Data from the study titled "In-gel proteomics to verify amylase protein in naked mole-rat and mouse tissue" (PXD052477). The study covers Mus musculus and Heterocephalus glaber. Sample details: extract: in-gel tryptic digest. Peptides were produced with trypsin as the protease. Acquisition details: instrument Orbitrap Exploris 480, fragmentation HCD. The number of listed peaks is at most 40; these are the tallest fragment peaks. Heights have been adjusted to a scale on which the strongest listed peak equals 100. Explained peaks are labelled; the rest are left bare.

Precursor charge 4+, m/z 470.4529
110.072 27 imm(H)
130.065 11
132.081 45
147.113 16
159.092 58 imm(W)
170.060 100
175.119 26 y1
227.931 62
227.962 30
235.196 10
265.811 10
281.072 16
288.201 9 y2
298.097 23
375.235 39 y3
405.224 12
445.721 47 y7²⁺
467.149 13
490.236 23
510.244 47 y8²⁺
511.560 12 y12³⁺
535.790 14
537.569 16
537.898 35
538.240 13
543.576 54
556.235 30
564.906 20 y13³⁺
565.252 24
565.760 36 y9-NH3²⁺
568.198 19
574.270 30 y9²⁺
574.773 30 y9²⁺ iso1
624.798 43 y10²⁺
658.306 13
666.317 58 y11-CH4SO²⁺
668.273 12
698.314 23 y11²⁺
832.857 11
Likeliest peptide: WC(cam)HM(ox)TQEERDDSLR [0.99]
Modifications: carbamidomethylation on C2 and oxidation on M4 | Formula: C75H115N25O28S2 | Calculated mass: 1877.7785 Da | Bonds covered: 10 of 13 | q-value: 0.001 | Precursor neutral mass: 1877.782 Da | Residues the ladder does not order: E8-D11